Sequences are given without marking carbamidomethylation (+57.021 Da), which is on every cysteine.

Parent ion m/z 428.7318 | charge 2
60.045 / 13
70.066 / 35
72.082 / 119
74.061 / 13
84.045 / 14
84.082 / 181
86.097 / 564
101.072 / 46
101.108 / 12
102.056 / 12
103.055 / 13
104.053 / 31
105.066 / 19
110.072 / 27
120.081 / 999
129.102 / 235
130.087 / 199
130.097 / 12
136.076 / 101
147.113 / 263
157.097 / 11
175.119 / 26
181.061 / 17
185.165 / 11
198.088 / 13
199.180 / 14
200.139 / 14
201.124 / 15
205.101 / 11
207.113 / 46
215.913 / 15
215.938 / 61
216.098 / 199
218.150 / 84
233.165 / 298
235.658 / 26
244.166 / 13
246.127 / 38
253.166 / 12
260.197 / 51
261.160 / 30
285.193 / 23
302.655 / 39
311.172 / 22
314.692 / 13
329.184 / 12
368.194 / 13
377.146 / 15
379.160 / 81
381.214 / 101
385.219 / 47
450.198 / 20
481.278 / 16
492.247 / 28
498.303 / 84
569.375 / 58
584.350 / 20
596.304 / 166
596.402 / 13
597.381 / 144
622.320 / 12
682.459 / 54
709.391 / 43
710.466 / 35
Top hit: FLSQYAK (near certain)
Modified residues: none
Elemental formula: C41H61N9O11
Error: -0.0 ppm
Explained intensity: 75%
Backbone bonds with an ion: 5 of 6
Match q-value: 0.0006
Assignments: 147.113 y1, 218.150 y2, 381.214 y3, 596.304 y5, 709.391 y6, 261.160 b2, 129.102 y1-H2O, 130.087 y1-NH3, 200.139 y2-H2O, 201.124 y2-NH3, 492.247 y4-NH3, 233.165 a2, 198.088 int(SQ-H2O), 216.098 int(SQ), 311.172 int(LSQ-H2O), 329.184 int(LSQ), 379.160 int(SQY), 450.198 int(SQYA), 60.045 imm. S, 84.045 imm. Q-NH3, 84.082 imm. K-NH3, 86.097 imm. L/I, 101.072 imm. Q, 101.108 imm. K, 120.081 imm. F, 136.076 imm. Y

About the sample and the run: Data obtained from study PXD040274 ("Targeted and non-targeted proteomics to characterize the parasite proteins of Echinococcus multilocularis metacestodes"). This sample is of Echinococcus multilocularis origin. Sample conditions: material: metacestode vesicle tissue; method: nanoLC C18, Q Exactive, data-dependent label-free. Enzyme used for proteolysis: trypsin. Fragmentation method: HCD.